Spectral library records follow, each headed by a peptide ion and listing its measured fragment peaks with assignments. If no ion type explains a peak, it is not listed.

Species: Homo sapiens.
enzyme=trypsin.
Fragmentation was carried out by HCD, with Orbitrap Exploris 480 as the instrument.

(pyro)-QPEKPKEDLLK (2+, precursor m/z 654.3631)
147.113/76 (y_1), 181.098/10 (a_2), 209.092/12 (b_2), 260.197/24 (y_2), 373.281/20 (y_3), 466.227/7 (b_4),
485.800/15 (y_8^2), 488.309/7 (y_4), 524.771/9 (b_9^2), 583.314/12 (internal PKEDL), 617.351/7 (y_5), 645.363/17 (parent-18^2),
691.383/6 (b_6), 696.393/23 (internal PKEDLL), 820.427/6 (b_7), 824.493/11 (y_7-18), 842.499/100 (y_7), 935.445/27 (b_8),
1048.530/35 (b_9), 1133.623/7 (a_10), 1161.617/59 (b_10)
Certainty: high, 99%

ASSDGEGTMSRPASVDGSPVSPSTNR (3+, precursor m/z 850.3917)
175.120/5 (y_1), 187.071/4 (internal GE), 197.129/8 (internal PV), 203.066/5 (internal SD), 228.099/12 (b_3-18), 260.088/5 (internal SDG),
284.161/7 (internal SPV), 287.651/6 (y_5^2), 290.100/4 (internal SSD), 331.168/4 (y_6^2), 343.126/7 (b_4-18), 361.136/9 (b_4),
429.228/41 (y_8^2), 529.190/7 (b_6-18), 547.197/6 (b_6), 574.295/30 (y_5), 661.328/47 (y_6), 687.250/5 (b_8-18),
760.398/15 (y_7), 813.911/6 (y_16^2), 837.859/4 (b_18-18^2), 844.387/4 (parent-18^3), 857.447/100 (y_8), 922.951/19 (y_18^2),
944.487/8 (y_9), 973.477/16 (y_19^2), 992.984/6 (y_20-18^2), 1001.508/30 (y_10), 1001.987/67 (y_20^2), 1002.488/90 (y_20^2 iso1),
1066.515/13 (y_21^2), 1079.442/11 (b_11), 1086.510/4 (y_22-17^2), 1095.024/32 (y_22^2), 1116.530/19 (y_11), 1152.535/15 (y_23^2),
1196.045/15 (y_24^2), 1470.727/4 (y_15), 1548.658/5 (b_16), 1674.720/4 (b_18-18), 1675.690/4 (b_18-17), 1692.721/17 (b_18)
Certainty: high, 99%

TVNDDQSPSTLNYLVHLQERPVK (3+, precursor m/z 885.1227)
201.124/32 (b_2), 230.077/20 (internal ND), 315.166/7 (b_3), 345.105/14 (internal NDD), 430.193/7 (b_4), 499.335/5 (y_4),
545.219/7 (b_5), 756.435/15 (y_6), 869.530/13 (y_7), 879.456/5 (parent-17^3), 899.010/9 (y_15^2), 939.026/9 (y_16-17^2),
947.533/100 (y_16^2), 982.536/9 (y_17-17^2), 991.048/59 (y_17^2), 1006.582/28 (y_8), 1046.083/5 (y_18-18^2), 1046.568/19 (y_18-17^2),
1055.094/15 (y_18^2), 1105.652/13 (y_9), 1112.600/20 (y_19^2), 1170.104/16 (y_20^2), 1227.130/38 (y_21^2), 1381.818/6 (y_11),
1495.846/8 (y_12)
Certainty: high, 99%